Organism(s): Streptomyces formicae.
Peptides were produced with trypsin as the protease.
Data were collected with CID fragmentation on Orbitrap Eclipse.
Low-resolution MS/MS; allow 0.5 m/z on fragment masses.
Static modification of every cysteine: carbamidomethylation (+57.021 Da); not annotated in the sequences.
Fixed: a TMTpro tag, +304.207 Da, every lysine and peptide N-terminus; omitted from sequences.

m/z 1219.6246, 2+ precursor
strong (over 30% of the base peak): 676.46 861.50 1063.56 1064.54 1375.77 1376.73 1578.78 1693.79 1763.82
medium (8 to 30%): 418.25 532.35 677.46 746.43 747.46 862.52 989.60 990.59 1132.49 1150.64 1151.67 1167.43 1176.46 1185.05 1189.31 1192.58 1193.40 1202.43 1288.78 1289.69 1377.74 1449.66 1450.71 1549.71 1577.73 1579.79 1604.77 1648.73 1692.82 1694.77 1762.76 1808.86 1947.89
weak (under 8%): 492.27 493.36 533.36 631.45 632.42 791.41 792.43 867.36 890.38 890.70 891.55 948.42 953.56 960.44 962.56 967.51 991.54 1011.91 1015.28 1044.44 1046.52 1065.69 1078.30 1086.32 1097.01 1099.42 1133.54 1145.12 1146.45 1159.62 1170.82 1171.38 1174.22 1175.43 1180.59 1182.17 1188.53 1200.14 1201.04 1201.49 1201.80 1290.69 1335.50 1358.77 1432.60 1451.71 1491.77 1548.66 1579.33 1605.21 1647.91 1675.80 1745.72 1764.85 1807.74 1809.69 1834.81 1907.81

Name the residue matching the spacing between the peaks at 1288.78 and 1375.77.
The difference is 86.99, which corresponds to serine (S), residue mass 87.03.

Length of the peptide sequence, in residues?
It contains 20 residues.

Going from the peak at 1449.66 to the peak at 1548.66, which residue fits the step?
Taking the difference yields 99.00, in agreement with valine (V), residue mass 99.07.

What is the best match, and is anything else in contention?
{"LNVDDSDSPSDVVDALFLGR": "99%"}

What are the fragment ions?
418.25 b1+ | 492.27 y4+ | 532.35 b2+ | 631.45 b3+ | 632.42 b3+ isotope | 676.46 y6+ | 746.43 b4+ | 747.46 b4+ isotope | 791.41 y7+ | 861.50 b5+ | 948.42 b6+ | 989.60 y9+ | 1046.52 b7-NH3+ | 1063.56 b7+ | 1064.54 b7+ isotope | 1132.49 b8-H2O+ | 1150.64 b8+ | 1151.67 b8+ isotope | 1288.78 y12+ | 1358.77 y13-NH3+ | 1375.77 y13+ | 1432.60 b11-NH3+ | 1449.66 b11+ | 1548.66 b12+ | 1577.73 y15+ | 1647.91 b13+ | 1675.80 y16-NH3+ | 1692.82 y16+ | 1762.76 b14+

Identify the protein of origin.
Putative ATPase (KY5_1602, A0A291Q4D4), residues 25 to 44 (other genes whose proteins hold it: 1).

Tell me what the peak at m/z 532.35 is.
The ion observed at m/z 532.35 is b2+. It represents the first 2 residues (LN), charge 1+.